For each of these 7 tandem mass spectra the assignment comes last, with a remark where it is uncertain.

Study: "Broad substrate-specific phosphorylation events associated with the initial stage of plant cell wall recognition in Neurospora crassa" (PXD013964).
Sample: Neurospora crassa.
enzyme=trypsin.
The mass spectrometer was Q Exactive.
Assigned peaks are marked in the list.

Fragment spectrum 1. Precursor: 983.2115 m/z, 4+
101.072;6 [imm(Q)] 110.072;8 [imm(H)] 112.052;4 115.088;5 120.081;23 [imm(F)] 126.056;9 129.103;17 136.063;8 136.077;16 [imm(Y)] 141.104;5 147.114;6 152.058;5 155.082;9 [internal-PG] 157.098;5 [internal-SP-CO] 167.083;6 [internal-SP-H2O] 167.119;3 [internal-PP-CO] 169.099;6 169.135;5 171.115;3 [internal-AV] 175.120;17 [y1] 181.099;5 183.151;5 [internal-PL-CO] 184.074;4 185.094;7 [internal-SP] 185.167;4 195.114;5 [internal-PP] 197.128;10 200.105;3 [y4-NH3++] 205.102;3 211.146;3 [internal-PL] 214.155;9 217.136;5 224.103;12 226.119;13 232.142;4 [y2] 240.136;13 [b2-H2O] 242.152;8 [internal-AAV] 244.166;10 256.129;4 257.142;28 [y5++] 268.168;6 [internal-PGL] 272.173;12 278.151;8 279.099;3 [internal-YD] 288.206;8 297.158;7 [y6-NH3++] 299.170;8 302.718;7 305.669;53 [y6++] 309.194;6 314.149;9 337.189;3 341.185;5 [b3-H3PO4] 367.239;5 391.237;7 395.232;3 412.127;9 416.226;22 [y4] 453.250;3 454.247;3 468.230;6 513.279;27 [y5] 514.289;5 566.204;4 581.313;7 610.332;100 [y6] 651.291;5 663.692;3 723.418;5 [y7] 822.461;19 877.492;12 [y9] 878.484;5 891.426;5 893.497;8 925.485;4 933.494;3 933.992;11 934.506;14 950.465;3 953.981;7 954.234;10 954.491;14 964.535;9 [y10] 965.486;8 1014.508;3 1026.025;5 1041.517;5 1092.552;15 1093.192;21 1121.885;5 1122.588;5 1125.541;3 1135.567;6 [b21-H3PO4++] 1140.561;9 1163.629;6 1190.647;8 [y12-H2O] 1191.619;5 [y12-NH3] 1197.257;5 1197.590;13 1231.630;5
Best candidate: EKT[Phospho]PPPEDAAVNPLHQTLAYDATT[Phospho]PFSPGLPPPSGR picked at isotope +1 (unlikely, 30%) or EKT[Phospho]PPPEDAAVNPLHQTLAYDATTPFS[Phospho]PGLPPPSGR picked at isotope +1 (unlikely, 15%) or EKTPPPEDAAVNPLHQTLAYDATT[Phospho]PFS[Phospho]PGLPPPSGR picked at isotope +1 (unlikely, 10%) or EKT[Phospho]PPPEDAAVNPLHQTLAYDAT[Phospho]TPFSPGLPPPSGR picked at isotope +1 (unlikely, 5%)

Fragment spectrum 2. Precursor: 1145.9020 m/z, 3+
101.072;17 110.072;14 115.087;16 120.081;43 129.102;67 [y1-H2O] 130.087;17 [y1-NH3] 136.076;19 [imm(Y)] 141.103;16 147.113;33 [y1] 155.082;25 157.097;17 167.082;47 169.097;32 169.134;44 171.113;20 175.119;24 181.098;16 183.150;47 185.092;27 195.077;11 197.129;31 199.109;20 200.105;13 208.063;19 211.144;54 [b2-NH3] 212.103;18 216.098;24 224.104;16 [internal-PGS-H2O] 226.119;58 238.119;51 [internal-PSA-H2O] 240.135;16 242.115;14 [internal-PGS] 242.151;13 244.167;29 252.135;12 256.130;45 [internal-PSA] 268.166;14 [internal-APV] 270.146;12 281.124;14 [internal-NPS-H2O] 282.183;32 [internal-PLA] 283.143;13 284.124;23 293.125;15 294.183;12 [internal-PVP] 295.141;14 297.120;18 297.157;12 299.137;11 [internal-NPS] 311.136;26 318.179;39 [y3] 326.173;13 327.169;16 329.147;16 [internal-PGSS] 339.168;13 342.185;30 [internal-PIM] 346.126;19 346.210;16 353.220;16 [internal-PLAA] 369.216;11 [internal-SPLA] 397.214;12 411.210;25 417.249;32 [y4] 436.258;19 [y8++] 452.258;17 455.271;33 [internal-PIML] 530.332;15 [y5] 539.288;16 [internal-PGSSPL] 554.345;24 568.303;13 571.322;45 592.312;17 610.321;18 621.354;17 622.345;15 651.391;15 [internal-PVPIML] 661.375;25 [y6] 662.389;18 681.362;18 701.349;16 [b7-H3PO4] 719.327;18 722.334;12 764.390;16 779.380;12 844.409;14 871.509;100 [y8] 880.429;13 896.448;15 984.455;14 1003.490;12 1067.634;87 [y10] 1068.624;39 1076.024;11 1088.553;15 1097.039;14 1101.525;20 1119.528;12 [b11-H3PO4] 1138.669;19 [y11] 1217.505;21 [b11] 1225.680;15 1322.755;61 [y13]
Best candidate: VKESTSS[Phospho]PSAYPGSSPLAATNPSAPVPIMLVGNK picked at isotope +1 (possible, 45%) or VKESTS[Phospho]SPSAYPGSSPLAATNPSAPVPIMLVGNK picked at isotope +1 (unlikely, 15%) or VKES[Phospho]TSSPSAYPGSSPLAATNPSAPVPIMLVGNK picked at isotope +1 (unlikely, 15%) or VKEST[Phospho]SSPSAYPGSSPLAATNPSAPVPIMLVGNK picked at isotope +1 (unlikely, 10%)

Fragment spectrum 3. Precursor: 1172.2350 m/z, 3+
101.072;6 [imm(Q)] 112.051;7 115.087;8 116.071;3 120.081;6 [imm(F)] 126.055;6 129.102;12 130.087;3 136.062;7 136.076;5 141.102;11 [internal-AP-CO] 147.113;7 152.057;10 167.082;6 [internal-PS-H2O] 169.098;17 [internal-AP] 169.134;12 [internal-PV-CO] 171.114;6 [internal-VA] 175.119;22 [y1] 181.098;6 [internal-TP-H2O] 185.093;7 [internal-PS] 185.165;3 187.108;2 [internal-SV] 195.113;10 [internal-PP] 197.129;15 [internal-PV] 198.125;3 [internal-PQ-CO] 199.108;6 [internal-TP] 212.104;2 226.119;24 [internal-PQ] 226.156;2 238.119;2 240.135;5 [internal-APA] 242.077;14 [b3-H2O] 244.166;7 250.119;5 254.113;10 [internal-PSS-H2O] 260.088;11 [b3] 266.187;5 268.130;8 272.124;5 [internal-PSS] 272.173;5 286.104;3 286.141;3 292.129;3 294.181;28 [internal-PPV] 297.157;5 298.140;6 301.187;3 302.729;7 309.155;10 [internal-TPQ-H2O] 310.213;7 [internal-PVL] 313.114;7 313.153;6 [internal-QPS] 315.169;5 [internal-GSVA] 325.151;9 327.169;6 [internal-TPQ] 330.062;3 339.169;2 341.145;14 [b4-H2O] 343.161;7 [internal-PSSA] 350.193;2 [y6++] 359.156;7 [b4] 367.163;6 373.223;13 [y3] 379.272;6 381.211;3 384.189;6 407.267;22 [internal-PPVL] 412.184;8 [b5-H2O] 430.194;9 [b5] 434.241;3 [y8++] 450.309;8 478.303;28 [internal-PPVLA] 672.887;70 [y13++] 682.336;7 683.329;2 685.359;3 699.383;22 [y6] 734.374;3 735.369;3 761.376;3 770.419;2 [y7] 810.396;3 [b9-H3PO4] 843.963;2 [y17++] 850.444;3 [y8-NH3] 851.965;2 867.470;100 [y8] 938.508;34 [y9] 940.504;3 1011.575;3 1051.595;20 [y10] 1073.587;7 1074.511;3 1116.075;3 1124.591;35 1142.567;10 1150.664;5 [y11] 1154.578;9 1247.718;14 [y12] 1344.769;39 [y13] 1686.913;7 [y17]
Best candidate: DGSVAPS[Phospho]TITNFTETPQPSSAPPVLAPAPTQPTR picked at isotope +2 (unlikely, 25%) or DGSVAPST[Phospho]ITNFTETPQPSSAPPVLAPAPTQPTR picked at isotope +2 (unlikely, 20%) or DGSVAPSTITNFTET[Phospho]PQPSSAPPVLAPAPTQPTR picked at isotope +2 (unlikely, 15%) or DGSVAPS[Phospho]TITN[Deamidated]FTETPQPSSAPPVLAPAPTQPTR picked at isotope +1 (unlikely, 10%)

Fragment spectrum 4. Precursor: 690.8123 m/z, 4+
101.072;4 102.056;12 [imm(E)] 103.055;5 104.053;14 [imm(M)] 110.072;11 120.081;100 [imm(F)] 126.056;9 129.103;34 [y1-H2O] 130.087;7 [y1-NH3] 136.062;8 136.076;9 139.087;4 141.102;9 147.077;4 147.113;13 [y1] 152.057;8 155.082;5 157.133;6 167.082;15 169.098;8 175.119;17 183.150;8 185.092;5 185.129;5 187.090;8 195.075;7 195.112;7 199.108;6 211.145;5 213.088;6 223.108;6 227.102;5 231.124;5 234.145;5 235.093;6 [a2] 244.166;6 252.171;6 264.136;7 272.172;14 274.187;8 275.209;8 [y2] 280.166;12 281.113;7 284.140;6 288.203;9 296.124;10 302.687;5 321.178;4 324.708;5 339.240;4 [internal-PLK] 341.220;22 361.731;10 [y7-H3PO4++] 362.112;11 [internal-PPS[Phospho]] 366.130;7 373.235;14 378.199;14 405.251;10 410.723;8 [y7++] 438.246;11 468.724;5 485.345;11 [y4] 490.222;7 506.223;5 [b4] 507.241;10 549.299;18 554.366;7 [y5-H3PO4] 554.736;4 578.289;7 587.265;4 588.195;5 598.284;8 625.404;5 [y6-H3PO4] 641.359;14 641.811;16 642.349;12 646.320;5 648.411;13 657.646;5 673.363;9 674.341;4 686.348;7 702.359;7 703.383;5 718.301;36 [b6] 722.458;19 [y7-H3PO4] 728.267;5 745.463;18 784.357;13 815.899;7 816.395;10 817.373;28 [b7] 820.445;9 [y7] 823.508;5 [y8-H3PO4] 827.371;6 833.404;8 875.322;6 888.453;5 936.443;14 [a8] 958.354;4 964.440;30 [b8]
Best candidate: MMSRPDVFPPS[Phospho]PESAETPAS[Phospho]PLKK picked at isotope +1 (possible, 55%) or MMSRPDVFPPSPES[Phospho]AETPAS[Phospho]PLKK picked at isotope +1 (unlikely, 30%) or MMSRPDVFPPSPESAET[Phospho]PAS[Phospho]PLKK picked at isotope +1 (unlikely, 5%)

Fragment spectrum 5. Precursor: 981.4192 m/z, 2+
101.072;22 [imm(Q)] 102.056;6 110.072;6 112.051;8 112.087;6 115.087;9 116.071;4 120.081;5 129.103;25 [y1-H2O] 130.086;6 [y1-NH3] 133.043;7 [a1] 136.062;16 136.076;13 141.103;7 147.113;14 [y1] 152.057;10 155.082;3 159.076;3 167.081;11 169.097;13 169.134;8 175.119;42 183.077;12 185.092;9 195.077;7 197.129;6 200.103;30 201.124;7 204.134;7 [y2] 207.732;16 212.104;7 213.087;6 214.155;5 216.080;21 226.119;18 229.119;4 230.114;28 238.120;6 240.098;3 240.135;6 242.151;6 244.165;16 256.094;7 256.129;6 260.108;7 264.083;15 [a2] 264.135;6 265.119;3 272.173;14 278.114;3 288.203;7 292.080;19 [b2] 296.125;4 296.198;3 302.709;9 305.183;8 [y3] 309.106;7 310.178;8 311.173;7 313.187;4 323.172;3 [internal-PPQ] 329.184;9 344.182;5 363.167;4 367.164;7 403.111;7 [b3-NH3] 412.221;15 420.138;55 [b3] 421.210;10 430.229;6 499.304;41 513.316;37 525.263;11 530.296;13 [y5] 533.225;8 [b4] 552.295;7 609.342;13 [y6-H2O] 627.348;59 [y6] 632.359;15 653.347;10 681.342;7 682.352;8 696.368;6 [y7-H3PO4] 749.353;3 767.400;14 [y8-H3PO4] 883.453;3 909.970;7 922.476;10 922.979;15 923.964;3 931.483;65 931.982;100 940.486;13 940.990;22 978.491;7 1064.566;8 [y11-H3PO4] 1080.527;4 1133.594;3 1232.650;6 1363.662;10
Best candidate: C[Carbamidomethyl]MQLVS[Phospho]PSLAS[Phospho]PPQTGK picked at isotope +1 (probable, 90%)
PTMs: carbamidomethylation on C1, phosphorylation on S6 and phosphorylation on S11
Residues whose order the peaks leave open: C1-M2, V5-S11, P13-Q14

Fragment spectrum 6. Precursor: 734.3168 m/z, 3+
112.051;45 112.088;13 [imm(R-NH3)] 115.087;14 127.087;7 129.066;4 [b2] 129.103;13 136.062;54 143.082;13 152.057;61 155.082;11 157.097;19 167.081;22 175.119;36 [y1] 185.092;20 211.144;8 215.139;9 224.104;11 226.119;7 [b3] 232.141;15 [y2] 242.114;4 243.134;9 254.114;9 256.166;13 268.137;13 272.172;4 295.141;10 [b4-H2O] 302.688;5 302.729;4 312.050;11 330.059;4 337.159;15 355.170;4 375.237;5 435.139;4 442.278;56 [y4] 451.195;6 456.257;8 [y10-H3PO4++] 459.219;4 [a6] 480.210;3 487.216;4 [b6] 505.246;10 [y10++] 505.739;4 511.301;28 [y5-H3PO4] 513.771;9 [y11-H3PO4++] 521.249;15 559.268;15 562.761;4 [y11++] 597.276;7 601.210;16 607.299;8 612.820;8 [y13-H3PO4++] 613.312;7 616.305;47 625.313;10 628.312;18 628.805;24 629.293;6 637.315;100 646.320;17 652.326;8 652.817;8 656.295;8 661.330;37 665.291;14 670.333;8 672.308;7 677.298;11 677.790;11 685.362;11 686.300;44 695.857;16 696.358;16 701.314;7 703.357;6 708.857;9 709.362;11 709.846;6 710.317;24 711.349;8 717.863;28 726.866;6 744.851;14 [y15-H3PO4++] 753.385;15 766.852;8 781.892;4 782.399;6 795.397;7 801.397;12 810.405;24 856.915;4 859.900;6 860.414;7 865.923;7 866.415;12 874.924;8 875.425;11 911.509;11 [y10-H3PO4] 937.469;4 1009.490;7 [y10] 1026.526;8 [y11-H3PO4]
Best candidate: AGPSSSGAPS[Phospho]PTN[Deamidated]GGSAKS[Phospho]PLGR (likely, 70%)

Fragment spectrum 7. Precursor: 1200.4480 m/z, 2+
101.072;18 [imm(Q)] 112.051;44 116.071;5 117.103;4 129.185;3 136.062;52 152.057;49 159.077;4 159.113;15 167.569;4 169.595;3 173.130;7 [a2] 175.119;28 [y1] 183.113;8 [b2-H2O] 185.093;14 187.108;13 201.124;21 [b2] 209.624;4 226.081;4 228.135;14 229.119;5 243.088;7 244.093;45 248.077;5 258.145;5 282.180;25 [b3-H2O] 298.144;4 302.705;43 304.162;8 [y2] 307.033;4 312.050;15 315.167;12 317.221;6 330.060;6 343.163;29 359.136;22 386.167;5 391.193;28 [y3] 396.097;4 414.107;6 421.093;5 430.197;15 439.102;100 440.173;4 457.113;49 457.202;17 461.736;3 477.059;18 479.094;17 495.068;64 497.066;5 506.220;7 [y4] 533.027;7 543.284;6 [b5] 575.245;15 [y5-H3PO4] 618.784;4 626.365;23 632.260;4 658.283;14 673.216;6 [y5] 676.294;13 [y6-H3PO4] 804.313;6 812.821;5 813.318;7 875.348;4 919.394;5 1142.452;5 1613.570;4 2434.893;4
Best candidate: ISVQDPSSNATS[Phospho]DNETS[Phospho]DSER picked at isotope +1 (unlikely, 35%) or ISVQDPS[Phospho]SNATSDNETS[Phospho]DSER picked at isotope +1 (unlikely, 20%) or ISVQDPSSNAT[Phospho]SDNETS[Phospho]DSER picked at isotope +1 (unlikely, 20%) or ISVQDPSS[Phospho]NATSDNETS[Phospho]DSER picked at isotope +1 (unlikely, 10%)